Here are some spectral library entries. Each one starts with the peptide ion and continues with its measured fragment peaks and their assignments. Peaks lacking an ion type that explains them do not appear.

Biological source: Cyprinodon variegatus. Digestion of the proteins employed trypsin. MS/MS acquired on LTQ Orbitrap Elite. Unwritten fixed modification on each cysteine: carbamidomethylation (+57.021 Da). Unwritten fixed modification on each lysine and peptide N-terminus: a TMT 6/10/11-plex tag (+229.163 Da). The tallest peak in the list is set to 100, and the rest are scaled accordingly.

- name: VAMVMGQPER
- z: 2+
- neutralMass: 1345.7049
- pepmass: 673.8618
mz  rel_int %  Ion
101.07  6  imm Q
104.05  6  imm M
158.09  4  y1-NH3
175.12  30  y1
230.17  100  tag ion
287.14  3  y2-NH3
301.24  23  a1
302.15  9  int AMV
317.13  4  int MGQ
329.24  15  b1
372.28  4  a2
384.19  31  y3-NH3
400.28  26  b2
401.21  15  y3
531.32  33  b3
586.29  6  y5
630.38  33  b4
717.34  10  y6
761.43  10  b5
816.40  4  y7
818.45  12  b6
918.51  4  a7
946.50  4  b7
947.44  8  y8
1018.48  27  y9
1346.71  26  prec
ID confidence: very strong, 99%

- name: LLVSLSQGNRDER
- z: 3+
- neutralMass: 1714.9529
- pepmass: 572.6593
mz  rel_int %  Ion
101.07  6  imm Q
112.09  7  imm R-NH3
158.09  8  y1-NH3
175.12  45  y1
230.17  82  tag ion
304.16  100  y2
315.26  18  a1
343.25  38  b1
419.19  8  y3
456.34  64  b2
555.41  46  b3
624.43  18  b4-H2O
642.44  51  b4
672.31  6  y5-NH3
729.33  22  y6-NH3
842.55  6  b6
857.38  12  y7-NH3
944.42  29  y8-NH3
1057.50  9  y9-NH3
1144.53  30  y10-NH3
1161.55  5  y10
1243.60  17  y11-NH3
1260.63  16  y11
1356.68  10  y12-NH3
1373.71  16  y12
1412.80  22  b11
1715.95  50  prec
ID confidence: very strong, 99%

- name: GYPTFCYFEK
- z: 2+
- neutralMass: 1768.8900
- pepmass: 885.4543
mz  rel_int %  Ion
120.08  10  imm F
133.04  3  imm C(cam)
136.08  9  imm Y
230.17  100  tag ion
259.20  17  a1
287.19  74  b1
376.28  18  y1
422.26  71  a2
450.25  42  b2
471.17  4  int FCY
505.32  14  y2
506.21  5  int PTFC
547.31  3  b3
620.36  6  a4
648.35  12  b4
652.39  16  y3
767.43  11  a5
795.42  7  b5
815.45  11  y4
927.46  8  a6
955.45  8  b6
975.49  9  y5
1118.51  4  b7
1122.54  10  y6
1320.64  13  y8
1769.89  10  prec
ID confidence: very strong, 99%

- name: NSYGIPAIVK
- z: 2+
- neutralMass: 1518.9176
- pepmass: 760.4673
mz  rel_int %  Ion
230.17  88  tag ion
282.18  17  int IPA
316.22  10  a1
344.21  24  b1
376.28  35  y1
381.25  3  int PAIV
403.25  9  a2
413.24  5  b2-H2O
431.25  27  b2
475.34  20  y2
566.31  9  a3
576.30  3  b3-H2O
588.43  13  y3
594.31  24  b3
623.33  9  a4
651.33  100  b4
659.46  10  y4
736.42  34  a5
747.38  4  b5-NH3
756.52  62  y5
764.41  49  b5
926.63  3  y7
932.50  15  b7
ID confidence: very strong, 99%